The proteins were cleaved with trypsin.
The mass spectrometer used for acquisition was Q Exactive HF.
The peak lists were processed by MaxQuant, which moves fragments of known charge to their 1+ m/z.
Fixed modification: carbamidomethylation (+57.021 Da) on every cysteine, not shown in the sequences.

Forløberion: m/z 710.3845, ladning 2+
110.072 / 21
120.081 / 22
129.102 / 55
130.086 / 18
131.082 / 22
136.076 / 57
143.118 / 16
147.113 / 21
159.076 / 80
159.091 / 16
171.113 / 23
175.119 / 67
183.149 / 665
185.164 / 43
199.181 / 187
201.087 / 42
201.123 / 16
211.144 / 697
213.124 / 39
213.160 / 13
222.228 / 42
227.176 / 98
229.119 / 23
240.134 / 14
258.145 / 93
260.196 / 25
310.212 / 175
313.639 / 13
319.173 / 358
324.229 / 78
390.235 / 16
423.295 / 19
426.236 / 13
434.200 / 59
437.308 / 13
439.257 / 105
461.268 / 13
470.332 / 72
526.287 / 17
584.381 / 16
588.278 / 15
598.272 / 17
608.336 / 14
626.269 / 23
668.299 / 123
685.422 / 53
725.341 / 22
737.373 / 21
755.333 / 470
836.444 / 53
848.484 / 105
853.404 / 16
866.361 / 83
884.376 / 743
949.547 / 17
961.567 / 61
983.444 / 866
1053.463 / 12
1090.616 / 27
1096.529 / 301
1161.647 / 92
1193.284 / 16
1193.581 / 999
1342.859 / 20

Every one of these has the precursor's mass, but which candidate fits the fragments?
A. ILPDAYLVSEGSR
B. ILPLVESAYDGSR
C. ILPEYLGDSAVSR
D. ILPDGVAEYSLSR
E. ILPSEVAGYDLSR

The answer is B, ILPLVESAYDGSR.

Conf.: strong, 90%
Ion assignments: 175.119 y1, 319.173 y3, 434.200 y4, 668.299 y6, 755.333 y7, 884.376 y8, 983.444 y9, 1096.529 y10, 1193.581 y11, 227.176 b2, 324.229 b3, 437.308 b4, 866.361 y8-H2O, 199.181 a2, 131.082 internal-SA-CO, 159.076 internal-SA, 183.149 internal-LP-CO, 185.164 internal-LV-CO, 201.123 internal-VE-CO, 211.144 internal-LP, 213.160 internal-LV, 229.119 internal-VE, 310.212 internal-PLV, 423.295 internal-LPLV, 439.257 internal-PLVE, 526.287 internal-PLVES, 136.076 immonium Y